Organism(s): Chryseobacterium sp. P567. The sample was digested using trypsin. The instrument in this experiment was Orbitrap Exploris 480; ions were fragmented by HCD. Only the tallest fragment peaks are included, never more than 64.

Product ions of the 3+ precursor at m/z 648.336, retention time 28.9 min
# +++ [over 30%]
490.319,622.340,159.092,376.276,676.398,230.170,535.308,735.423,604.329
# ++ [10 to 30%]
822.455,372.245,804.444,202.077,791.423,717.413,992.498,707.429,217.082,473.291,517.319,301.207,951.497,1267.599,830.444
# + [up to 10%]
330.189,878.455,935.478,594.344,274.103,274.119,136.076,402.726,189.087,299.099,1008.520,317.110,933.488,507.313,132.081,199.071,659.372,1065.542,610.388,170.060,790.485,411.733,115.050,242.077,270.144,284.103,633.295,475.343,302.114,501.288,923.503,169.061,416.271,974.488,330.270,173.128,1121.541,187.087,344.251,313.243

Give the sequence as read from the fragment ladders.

Precursor m/z = 648.336, charge = 3+, neutral mass = 1941.986 Da.

Reading the y ions from the C-terminus, with water plus a proton (19.018) as the start:
y1 376.276: +357.258 = K(+229.16)
y2 490.319: +114.043 = N
y3 676.398: +186.079 = W
y4 791.423: +115.025 = D
y5 878.455: +87.032 = S
y6 935.478: +57.023 = G
y7 992.498: +57.020 = G
y8 1121.541: +129.043 = E
MH+ minus the last y ion: 821.45 = a gap that this step does not resolve

b series, N-terminal end first, starting from the mass of a proton (1.007):
b1 301.207: +300.200 = A with the terminal +229.16
b2 372.245: +71.038 = A
b3 535.308: +163.063 = Y
b4 622.340: +87.032 = S
b5 735.423: +113.083 = L/I
b6 822.455: +87.032 = S
b7 951.497: +129.042 = E
b8 1008.520: +57.023 = G
b9 1065.542: +57.022 = G
b11 1267.599: +202.057 = a gap consistent with D + S
Taking water and the last b ion from MH+ leaves 657.38 = a gap that this step does not resolve

It matches [TMT6plex]-AAYSISEGGSDWNK[TMT6plex], which is 1941.984 Da by calculation. The steps do not tell L from I, so the letters chosen there are not shown by the ladders.

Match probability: 99%
Assignments: 376.28: y1; 490.32: y2; 676.40: y3; 791.42: y4; 878.46: y5; 935.48: y6; 992.50: y7; 1121.54: y8; 301.21: b1; 372.25: b2; 535.31: b3; 622.34: b4; 735.42: b5; 822.46: b6; 951.50: b7; 1008.52: b8; 1065.54: b9; 1267.60: b11; 473.29: y2-NH3; 659.37: y3-NH3; 330.19: y3-NH3++; 974.49: y7-H2O; 604.33: b4-H2O; 717.41: b5-H2O; 804.44: b6-H2O; 933.49: b7-H2O; 344.25: a2; 507.31: a3; 594.34: a4; 707.43: a5; 923.50: a7; 115.05: internal-GG; 189.09: internal-SE-CO; 199.07: internal-SE-H2O; 217.08: internal-SE; 274.10: internal-SEG; 274.12: internal-DW-CO; 302.11: internal-DW; 317.11: internal-GGSD; 136.08: Imm-Y; 159.09: Imm-W; 230.17: whole tag